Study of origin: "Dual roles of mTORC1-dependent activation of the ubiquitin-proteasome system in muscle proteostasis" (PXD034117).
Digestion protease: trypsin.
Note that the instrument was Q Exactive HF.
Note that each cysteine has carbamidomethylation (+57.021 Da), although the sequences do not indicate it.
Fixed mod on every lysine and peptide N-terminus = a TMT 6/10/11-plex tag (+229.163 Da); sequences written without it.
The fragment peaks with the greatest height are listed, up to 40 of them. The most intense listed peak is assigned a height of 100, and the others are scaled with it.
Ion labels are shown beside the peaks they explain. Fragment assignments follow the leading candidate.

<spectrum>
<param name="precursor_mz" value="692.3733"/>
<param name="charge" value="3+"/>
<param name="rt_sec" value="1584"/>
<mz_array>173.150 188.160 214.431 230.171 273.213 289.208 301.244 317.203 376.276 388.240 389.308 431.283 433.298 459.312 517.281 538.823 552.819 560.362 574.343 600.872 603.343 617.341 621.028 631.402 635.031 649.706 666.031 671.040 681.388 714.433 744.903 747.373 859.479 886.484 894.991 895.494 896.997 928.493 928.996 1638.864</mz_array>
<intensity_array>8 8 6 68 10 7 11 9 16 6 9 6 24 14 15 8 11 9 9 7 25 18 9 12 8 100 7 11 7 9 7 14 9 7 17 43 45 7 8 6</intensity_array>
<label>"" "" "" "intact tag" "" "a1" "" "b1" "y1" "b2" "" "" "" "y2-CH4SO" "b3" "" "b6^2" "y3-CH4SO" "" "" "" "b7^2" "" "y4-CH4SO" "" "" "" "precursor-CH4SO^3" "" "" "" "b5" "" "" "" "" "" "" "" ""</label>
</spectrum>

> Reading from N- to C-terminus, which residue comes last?
K = lysine.

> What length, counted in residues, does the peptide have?
The peptide has 12 residues.

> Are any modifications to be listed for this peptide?
Yes, the peptide bears oxidation on M8 and oxidation on M11.

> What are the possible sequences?
SAETEKEM[+15.9949]ATM[+15.9949]K
Confidence in the match: 0.99

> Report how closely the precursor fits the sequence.
Calc. m/z 692.3704, error +4.1 ppm.

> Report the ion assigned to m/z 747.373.
m/z: 747.373 | Ion: b5 | Description: the first 5 residues (SAETE), charge 1+

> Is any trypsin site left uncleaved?
After K6; 1 in total.

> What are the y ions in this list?
y1.